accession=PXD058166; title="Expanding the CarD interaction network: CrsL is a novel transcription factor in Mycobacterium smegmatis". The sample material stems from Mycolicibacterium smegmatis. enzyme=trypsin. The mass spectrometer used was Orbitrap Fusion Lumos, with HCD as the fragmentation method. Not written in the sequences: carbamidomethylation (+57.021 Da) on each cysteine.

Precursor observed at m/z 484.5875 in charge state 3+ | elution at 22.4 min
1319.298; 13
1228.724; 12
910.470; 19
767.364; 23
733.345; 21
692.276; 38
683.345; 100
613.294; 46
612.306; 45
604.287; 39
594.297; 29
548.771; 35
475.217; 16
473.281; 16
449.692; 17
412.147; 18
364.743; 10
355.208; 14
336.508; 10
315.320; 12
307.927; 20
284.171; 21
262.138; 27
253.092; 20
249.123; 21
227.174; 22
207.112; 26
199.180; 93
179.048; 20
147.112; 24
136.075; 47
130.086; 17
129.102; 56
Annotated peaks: 147.112 y1 +K | 284.171 y2 +H | 355.208 y3 +A | 612.306 y5 +EQ | 683.345 y6 +A | 910.470 y8 +NL | 548.771 y10^2 +GE | 613.294 y11^2 +E | 227.174 b2 +IL | 129.102 y1-H2O | 130.086 y1-NH3 | 594.297 y5-H2O | 604.287 y11-H2O^2 | 199.180 a2
Candidates:
  ILEGENLAEQAHK, probability 0.99
Mods: none | Chemical formula: C62H102N18O22 | Calculated mass: 1450.7416 Da | Mass error: -0.6 ppm | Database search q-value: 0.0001 | Organism: Mycolicibacterium smegmatis | Order taken from the database: G4-E5, N6-L7, E9-Q10